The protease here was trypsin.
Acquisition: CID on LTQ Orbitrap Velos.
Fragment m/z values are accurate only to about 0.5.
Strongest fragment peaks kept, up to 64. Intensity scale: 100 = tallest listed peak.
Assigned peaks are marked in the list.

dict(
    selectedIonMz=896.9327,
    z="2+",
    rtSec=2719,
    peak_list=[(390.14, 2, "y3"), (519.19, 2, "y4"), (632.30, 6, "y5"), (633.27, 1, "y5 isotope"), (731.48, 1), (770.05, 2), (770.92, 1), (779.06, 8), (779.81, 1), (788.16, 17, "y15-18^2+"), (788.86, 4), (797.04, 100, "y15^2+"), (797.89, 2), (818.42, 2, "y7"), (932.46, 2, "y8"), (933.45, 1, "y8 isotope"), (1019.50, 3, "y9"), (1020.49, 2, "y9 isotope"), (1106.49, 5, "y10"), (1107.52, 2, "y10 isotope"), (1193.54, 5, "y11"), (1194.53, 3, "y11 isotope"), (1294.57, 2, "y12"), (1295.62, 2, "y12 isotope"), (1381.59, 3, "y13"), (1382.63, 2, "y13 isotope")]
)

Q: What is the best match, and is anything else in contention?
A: SLPNSTSSSNSVLENEK (confident, 99%)